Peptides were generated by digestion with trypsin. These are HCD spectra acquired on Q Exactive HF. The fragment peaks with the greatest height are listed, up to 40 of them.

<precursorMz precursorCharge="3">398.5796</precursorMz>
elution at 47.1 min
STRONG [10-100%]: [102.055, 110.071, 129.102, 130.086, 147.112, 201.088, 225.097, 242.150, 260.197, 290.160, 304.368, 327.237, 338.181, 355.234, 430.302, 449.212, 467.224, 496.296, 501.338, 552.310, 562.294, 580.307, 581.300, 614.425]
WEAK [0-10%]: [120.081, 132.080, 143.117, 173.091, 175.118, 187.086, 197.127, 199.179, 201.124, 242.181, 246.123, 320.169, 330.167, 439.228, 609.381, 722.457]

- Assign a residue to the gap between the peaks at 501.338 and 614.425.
  The gap is 113.087, which matches leucine or isoleucine (L/I), residue mass 113.084.

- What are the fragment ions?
  147.112  y1
260.197  y2
430.302  y4
501.338  y5
614.425  y6
225.097  b2
338.181  b3
467.224  b4
580.307  b5
129.102  y1-H2O
130.086  y1-NH3
320.169  b3-H2O
449.212  b4-H2O
562.294  b5-H2O
439.228  a4
552.310  a5
201.124  int(SL)
242.150  int(LAG)
330.167  int(SLE)
355.234  int(LLAG)
102.055  imm E
110.071  imm H

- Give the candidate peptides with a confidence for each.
  HSLELLAGLLK (99%)

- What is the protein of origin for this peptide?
  ATP-grasp domain-containing protein (PCOR1329_LOCUS4441, A0ABN9PN23, Prorocentrum cordatum), residues 370 to 380.

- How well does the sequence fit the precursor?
  Compared with the calculated m/z (398.5799), the error amounts to -0.8 ppm.